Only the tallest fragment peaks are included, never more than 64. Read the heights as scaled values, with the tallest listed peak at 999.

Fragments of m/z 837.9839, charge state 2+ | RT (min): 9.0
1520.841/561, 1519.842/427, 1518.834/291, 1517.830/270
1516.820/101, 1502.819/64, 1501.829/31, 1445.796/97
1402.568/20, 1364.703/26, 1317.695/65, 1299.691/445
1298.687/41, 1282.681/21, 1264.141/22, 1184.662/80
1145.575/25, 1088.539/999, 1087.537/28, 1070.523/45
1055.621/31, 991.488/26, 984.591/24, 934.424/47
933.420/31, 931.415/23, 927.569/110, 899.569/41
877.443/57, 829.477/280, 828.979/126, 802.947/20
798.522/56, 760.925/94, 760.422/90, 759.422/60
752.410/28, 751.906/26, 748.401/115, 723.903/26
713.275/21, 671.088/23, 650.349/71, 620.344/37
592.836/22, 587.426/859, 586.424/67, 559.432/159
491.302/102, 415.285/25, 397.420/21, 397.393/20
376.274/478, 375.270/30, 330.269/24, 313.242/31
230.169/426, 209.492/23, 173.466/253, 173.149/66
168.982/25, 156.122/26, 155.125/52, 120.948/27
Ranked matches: {"(+229.16)-K(+229.16)PNEGAEDK(+229.16)": "very high"}
Formula: C64[13C]12H126N15[15N]3O23
Mass error: -1.5 ppm
Bond coverage: 8 of 8
Marked peaks:
m/z 230.169: intact tag
m/z 376.274: y1
m/z 491.302: y2
m/z 559.432: a1
m/z 587.426: b1
m/z 592.836: b7(2+)
m/z 620.344: y3
m/z 650.349: b8(2+)
m/z 748.401: y5
m/z 798.522: b3
m/z 828.979: precursor-H2O(2+)
m/z 829.477: precursor-NH3(2+)
m/z 877.443: y6
m/z 899.569: a4
m/z 927.569: b4
m/z 984.591: b5
m/z 991.488: y7
m/z 1055.621: b6
m/z 1070.523: y8-H2O
m/z 1088.539: y8
m/z 1184.662: b7
m/z 1299.691: b8

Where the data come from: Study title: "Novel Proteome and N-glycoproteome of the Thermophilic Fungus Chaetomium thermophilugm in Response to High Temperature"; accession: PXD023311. This one is from Thermochaetoides thermophila. Sample details: strain: CGMCC 3.17990; material: mycelium; medium: CCM medium; time: 3 days growth; temperature: 30, 50 and 55 °C mixed in one TMT set; fraction: 9. The proteins were cleaved with trypsin. Instrument: Q Exactive Plus (fragmentation by HCD).